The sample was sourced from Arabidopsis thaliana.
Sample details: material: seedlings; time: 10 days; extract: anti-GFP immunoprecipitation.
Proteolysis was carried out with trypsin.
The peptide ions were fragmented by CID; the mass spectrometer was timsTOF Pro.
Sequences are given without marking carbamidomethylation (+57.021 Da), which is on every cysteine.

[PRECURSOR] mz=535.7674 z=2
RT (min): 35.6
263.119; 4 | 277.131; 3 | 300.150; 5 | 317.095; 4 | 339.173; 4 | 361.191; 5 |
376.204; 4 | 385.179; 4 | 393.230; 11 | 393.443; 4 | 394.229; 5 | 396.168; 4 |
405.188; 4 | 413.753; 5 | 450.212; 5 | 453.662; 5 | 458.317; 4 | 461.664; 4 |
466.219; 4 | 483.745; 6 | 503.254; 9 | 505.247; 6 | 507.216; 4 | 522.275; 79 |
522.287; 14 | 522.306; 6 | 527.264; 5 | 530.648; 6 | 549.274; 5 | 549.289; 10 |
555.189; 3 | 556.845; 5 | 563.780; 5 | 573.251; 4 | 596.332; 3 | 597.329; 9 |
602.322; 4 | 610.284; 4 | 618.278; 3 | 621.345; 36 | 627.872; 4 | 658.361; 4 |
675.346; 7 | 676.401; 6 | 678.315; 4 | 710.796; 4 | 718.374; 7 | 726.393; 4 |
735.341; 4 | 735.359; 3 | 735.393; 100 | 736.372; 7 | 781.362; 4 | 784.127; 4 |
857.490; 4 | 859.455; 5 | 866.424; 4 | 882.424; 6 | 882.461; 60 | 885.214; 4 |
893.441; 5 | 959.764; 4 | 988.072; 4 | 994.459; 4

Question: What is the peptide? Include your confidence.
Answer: STFNVEFAR (secure, 99%)

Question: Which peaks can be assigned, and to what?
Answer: y6 (735.393), y4 (522.275), y7 (882.461), y5 (621.345), y3 (393.230), y4-NH3 (505.247), y8-NH3++ (483.745), b5 (549.274), int FNV (361.191), prec-NH3++ (527.264), y3-NH3 (376.204), b6 (678.315)

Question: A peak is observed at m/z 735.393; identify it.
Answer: mz=735.393; ion=y6; description=the last 6 residues (NVEFAR), charge 1+

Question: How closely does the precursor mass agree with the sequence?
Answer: m/z (calc) = 535.7669; error = +0.9 ppm.